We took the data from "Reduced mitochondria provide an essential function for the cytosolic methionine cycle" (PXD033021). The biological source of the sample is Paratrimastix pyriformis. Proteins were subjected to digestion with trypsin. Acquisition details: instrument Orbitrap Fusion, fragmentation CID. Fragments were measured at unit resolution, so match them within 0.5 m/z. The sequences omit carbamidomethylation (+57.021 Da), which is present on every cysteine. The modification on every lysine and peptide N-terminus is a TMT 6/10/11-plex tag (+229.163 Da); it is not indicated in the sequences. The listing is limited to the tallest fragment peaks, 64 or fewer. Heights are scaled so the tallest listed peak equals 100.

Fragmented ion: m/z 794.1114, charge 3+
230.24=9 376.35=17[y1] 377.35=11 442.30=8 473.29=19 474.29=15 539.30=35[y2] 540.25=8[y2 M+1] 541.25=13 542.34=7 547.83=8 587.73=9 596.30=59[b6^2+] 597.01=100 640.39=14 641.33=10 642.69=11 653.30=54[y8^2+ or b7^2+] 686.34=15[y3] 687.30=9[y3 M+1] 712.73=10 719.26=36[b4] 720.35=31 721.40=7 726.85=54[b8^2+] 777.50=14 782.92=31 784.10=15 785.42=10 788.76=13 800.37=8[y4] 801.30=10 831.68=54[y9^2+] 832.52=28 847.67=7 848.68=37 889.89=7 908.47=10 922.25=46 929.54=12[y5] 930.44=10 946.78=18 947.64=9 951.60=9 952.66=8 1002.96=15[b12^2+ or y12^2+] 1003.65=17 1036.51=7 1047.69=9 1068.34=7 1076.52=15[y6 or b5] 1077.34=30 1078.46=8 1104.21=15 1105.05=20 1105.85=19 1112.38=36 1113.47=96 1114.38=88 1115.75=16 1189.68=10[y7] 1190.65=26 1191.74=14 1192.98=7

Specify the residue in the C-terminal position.
Residue: lysine (K).

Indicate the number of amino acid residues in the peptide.
Its length is 13 residues.

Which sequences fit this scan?
FLNDKDIFENFYK
Reliability: secure, 99%

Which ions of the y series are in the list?
y1, y2, y3, y4, y5, y7 and y9.

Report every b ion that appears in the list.
b4, b6 and b8.